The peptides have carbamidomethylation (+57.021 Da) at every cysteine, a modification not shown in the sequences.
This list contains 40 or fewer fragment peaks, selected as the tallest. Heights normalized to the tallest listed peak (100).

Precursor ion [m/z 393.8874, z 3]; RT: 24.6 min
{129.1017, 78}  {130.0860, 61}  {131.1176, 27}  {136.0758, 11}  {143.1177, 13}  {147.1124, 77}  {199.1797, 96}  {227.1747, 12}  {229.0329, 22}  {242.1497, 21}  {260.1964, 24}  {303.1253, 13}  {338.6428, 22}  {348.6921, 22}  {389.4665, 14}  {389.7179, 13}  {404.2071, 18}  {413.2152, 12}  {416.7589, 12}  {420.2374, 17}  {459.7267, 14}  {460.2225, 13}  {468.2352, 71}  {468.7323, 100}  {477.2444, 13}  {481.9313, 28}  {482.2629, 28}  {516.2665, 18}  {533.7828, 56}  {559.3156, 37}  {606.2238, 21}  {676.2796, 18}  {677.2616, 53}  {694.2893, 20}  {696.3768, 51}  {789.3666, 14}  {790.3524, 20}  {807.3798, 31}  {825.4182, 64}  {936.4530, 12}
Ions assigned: 147.11 y1, 260.20 y2, 559.32 y5, 696.38 y6, 348.69 y6²⁺, 825.42 y7, 413.22 y7²⁺, 477.24 y8²⁺, 533.78 y9²⁺, 227.17 b2, 129.10 y1-H2O, 130.09 y1-NH3, 404.21 y7-H2O²⁺, 936.45 y8-NH3, 468.24 y8-H2O²⁺, 468.73 y8-NH3²⁺, 199.18 a2, 242.15 int LQ
Possible identities:
1) LLQEHNNALK (confidence 99%)
Elemental formula: C51H86N16O16 | Theoretical neutral mass: 1178.6408 Da | Mass error: -0.3 ppm | Share of listed intensity explained: 65% | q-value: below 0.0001 | Source protein: Optineurin (OPTN, Q96CV9) | Protein positions: 396-405 | Species: Homo sapiens

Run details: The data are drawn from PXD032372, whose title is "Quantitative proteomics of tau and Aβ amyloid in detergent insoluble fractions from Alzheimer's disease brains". The sample was obtained from Homo sapiens. Experimental condition: material: frontal cortex; clinical group: Alzheimer's disease. Proteolytic enzyme: trypsin. MS instrument: Orbitrap Eclipse | fragmentation: HCD.